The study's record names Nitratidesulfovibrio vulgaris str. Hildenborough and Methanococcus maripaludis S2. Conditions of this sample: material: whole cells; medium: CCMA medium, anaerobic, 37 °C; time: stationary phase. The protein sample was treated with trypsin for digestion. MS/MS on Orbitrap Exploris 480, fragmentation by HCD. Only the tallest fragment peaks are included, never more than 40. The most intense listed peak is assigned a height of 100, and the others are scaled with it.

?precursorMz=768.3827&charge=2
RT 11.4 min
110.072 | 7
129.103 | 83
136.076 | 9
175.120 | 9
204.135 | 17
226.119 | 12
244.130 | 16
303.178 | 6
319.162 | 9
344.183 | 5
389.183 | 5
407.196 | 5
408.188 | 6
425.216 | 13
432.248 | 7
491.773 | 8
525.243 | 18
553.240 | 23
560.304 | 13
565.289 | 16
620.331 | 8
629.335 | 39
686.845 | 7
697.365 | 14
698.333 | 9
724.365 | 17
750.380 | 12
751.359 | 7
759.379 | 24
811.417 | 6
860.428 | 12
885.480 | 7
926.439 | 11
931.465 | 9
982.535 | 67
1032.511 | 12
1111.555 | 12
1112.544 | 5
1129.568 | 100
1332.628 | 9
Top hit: YDKPTAYHQLDGK
Reliability: 0.99
Error: +6.0 ppm
Matched intensity: 65%
Cleavages seen: 11 of 12
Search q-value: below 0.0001
Precursor neutral mass: 1534.751 Da
Order taken from the database: G12-K13
Fragment assignments:
110.072 | 7 "immonium H"
129.103 | 83 "y1-18"
136.076 | 9 "immonium Y"
175.120 | 9 "n/a"
204.135 | 17 "y2"
226.119 | 12 "n/a"
244.130 | 16 "int(DK)"
303.178 | 6 "n/a"
319.162 | 9 "y3"
344.183 | 5 "n/a"
389.183 | 5 "b3-18"
407.196 | 5 "b3"
408.188 | 6 "n/a"
425.216 | 13 "n/a"
432.248 | 7 "y4"
491.773 | 8 "n/a"
525.243 | 18 "n/a"
553.240 | 23 "n/a"
560.304 | 13 "y5"
565.289 | 16 "y10^2+"
620.331 | 8 "y11-18^2+"
629.335 | 39 "y11^2+"
686.845 | 7 "y12^2+"
697.365 | 14 "y6"
698.333 | 9 "n/a"
724.365 | 17 "n/a"
750.380 | 12 "n/a"
751.359 | 7 "n/a"
759.379 | 24 "precursor-18^2+"
811.417 | 6 "n/a"
860.428 | 12 "y7"
885.480 | 7 "n/a"
926.439 | 11 "n/a"
931.465 | 9 "y8"
982.535 | 67 "n/a"
1032.511 | 12 "y9"
1111.555 | 12 "y10-18"
1112.544 | 5 "y10-17"
1129.568 | 100 "y10"
1332.628 | 9 "b11"